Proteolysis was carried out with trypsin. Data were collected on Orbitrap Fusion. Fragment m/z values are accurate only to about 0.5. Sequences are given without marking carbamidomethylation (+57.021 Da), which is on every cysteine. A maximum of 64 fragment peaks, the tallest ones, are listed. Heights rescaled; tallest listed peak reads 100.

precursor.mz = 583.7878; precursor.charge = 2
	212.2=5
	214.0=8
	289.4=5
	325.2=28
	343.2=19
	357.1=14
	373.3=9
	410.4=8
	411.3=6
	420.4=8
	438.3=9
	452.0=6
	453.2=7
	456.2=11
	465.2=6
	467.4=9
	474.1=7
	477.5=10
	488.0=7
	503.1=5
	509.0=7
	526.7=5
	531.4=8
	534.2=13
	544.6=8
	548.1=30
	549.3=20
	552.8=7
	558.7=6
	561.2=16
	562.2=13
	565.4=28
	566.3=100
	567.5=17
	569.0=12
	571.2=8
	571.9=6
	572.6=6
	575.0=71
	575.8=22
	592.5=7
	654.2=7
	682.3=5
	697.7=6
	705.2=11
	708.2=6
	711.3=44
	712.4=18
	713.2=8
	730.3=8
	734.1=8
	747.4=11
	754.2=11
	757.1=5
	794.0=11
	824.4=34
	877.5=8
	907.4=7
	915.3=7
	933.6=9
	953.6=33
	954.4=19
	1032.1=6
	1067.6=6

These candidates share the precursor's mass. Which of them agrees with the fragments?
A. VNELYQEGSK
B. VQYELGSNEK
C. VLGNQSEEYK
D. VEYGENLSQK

VNELYQEGSK (A).

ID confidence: secure
Matched peaks:
mz,ion
214.0,b2
325.2,b3-H2O
343.2,b3
438.3,b4-H2O
456.2,b4
477.5,y8²⁺
534.2,y9²⁺
548.1,y5
575.0,p-H2O²⁺
711.3,y6
712.4,y6+i
730.3,b6-NH3
747.4,b6
824.4,y7
915.3,b8-H2O
933.6,b8
953.6,y8
954.4,y8+i
1067.6,y9